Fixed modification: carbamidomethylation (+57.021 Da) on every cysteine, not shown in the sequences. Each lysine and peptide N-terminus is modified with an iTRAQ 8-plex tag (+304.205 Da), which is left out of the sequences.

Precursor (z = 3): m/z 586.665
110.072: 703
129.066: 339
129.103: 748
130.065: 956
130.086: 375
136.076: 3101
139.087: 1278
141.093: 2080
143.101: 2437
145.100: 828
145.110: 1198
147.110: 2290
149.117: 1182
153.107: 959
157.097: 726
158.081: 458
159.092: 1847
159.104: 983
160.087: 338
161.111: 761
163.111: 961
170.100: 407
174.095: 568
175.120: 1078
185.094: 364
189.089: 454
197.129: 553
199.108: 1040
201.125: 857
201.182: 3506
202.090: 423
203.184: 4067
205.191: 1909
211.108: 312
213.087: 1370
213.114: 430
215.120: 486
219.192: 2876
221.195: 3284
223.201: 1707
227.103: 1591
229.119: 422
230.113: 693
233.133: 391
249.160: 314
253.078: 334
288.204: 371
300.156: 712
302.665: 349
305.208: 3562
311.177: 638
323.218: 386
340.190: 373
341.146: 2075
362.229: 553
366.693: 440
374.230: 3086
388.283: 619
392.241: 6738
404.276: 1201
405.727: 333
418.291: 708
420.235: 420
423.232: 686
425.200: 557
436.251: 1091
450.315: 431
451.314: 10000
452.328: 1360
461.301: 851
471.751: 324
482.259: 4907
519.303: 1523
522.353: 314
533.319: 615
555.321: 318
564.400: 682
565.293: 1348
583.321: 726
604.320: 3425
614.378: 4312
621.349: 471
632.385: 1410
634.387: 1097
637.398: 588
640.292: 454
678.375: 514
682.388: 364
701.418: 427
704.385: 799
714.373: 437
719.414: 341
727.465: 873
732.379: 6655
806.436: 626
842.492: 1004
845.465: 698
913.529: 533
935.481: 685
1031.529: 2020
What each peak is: 451.314 is y1 +K; 614.378 is y2 +Y; 727.465 is y3 +L; 842.492 is y4 +D; 913.529 is y5 +A; 392.241 is b1 +S; 604.320 is b3 +PD; 732.379 is b4 +Q; 845.465 is b5 +L; 1031.529 is b7 +AD; 714.373 is b4-H2O; 461.301 is a2; 704.385 is a4; 300.156 is int LAD; 341.146 is int PDQ; 640.292 is int PDQLAD; 136.076 is Y immonium
Sequence: SPDQLADLYK
Confidence: high
Modified residues: only the fixed ones; Formula: C65[13C]14H128N18[15N]2O24; Matched intensity: 34%; Bonds covered: 8 of 9; From protein: phosphopyruvate hydratase (ENO1, A0A0B8RSY9); Residues: 272-281; Protein's organism: Sus scrofa; Precursor neutral mass: 1756.973 Da; Specificity: one end was not made by the enzyme; Stretches of unproven order: P2-D3

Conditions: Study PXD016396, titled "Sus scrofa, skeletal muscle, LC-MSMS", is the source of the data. The material is from Sus scrofa domesticus. Sample details: run type: fraction series; strain: Duroc x Landrace x Large White crossbred; material: longissimus dorsi skeletal muscle; multiplexed diets: control (1.31% lysine), lysine deficiency (0.83% lysine), lysine rescue, pooled reference; fraction: 12. The digest was prepared with trypsin. The peptide ions were fragmented by HCD; the mass spectrometer was Orbitrap Fusion.